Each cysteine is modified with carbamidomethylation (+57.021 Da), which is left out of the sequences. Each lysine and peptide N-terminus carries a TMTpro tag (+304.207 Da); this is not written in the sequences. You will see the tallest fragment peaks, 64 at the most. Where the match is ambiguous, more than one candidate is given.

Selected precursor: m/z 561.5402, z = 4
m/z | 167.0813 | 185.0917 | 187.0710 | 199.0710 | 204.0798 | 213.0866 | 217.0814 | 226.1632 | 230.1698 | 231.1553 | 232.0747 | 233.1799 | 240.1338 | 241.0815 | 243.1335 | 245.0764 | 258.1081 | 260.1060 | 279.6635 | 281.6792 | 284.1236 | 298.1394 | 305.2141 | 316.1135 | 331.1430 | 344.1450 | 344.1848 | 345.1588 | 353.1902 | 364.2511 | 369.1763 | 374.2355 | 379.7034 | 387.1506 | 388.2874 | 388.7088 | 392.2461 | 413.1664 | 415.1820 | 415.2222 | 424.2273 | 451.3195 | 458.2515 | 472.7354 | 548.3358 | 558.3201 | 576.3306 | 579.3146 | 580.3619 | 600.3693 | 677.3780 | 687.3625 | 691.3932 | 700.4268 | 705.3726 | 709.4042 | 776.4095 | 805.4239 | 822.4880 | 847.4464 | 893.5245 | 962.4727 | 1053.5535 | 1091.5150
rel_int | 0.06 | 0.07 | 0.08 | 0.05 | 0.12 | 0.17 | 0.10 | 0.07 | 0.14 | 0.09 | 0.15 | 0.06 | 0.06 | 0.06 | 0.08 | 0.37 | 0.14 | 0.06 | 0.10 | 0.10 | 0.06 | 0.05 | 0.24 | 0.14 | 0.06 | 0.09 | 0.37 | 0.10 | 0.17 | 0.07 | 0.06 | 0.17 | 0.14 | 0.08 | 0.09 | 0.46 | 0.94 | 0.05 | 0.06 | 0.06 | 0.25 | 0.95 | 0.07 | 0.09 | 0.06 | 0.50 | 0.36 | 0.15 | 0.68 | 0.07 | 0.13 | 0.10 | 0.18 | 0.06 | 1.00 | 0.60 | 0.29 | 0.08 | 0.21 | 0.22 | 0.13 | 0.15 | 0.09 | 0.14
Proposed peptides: {"SPSEAADEVCALEEK": 0.99}
Modifications: only the fixed ones | Precursor mass error: +1.5 ppm | Bonds covered: 13 of 14 | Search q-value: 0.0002 | Taxon: Homo sapiens | Residues whose order the peaks leave open: P2-S3
Marked peaks: 451.3195 -> y1, 226.1632 -> y1++, 580.3619 -> y2, 709.4042 -> y3, 822.4880 -> y4, 893.5245 -> y5, 1053.5535 -> y6, 392.2461 -> b1, 576.3306 -> b3, 705.3726 -> b4, 776.4095 -> b5, 847.4464 -> b6, 962.4727 -> b7, 1091.5150 -> b8, 281.6792 -> y2-H2O++, 691.3932 -> y3-H2O, 558.3201 -> b3-H2O, 687.3625 -> b4-H2O, 364.2511 -> a1, 548.3358 -> a3, 677.3780 -> a4, 167.0813 -> int. PS-H2O, 185.0917 -> int. PS, 187.0710 -> int. AD, 199.0710 -> int. SE-H2O, 204.0798 -> int. CA-CO, 217.0814 -> int. SE, 232.0747 -> int. CA, 243.1335 -> int. LE, 245.0764 -> int. DE, 258.1081 -> int. AAD, 260.1060 -> int. VC, 316.1135 -> int. ADE, 331.1430 -> int. VCA, 344.1450 -> int. DEV, 345.1588 -> int. CAL, 387.1506 -> int. EAAD, 415.1820 -> int. ADEV, 305.2141 -> cleaved tag

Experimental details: Origin (species): Homo sapiens. Sample conditions: material: Merkel cell carcinoma cells. Proteolytic enzyme: trypsin. Tandem mass spectra were obtained on Orbitrap Eclipse by means of HCD fragmentation.